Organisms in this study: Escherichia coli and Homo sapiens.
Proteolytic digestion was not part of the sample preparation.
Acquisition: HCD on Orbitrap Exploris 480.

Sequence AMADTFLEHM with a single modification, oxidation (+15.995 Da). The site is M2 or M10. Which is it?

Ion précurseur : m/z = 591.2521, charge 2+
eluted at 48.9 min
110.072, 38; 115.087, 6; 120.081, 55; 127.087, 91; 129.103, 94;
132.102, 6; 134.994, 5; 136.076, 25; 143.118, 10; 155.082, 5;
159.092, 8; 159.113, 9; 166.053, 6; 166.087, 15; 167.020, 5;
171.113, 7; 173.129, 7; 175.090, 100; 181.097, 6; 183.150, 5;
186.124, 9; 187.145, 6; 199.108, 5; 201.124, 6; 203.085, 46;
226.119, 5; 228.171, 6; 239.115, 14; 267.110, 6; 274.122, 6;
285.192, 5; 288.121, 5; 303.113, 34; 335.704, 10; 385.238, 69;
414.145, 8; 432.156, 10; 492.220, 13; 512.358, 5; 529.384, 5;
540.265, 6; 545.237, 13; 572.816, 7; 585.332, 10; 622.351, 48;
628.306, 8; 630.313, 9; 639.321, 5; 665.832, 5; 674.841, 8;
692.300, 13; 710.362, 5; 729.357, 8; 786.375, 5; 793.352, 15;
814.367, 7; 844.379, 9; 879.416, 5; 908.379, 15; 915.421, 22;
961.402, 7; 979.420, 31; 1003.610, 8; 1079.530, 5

Evidence: b2 at 203.085, y2 at 303.113 and y8 at 979.420. Fits M10. Does not fit M2. Site = M10; peptide = AMADTFLEHM(+15.99).

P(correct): 99%
Fragment ions:
110.072 → immonium H
120.081 → immonium F
166.053 → y1
175.090 → a2
203.085 → b2
239.115 → y2-CH4SO
274.122 → b3
288.121 → internal ADT
303.113 → y2
414.145 → y3-H2O
432.156 → y3
545.237 → y4
628.306 → y5-CH4SO
692.300 → y5
729.357 → y6-CH4SO
793.352 → y6
844.379 → y7-CH4SO
908.379 → y7
915.421 → y8-CH4SO
961.402 → y8-H2O
979.420 → y8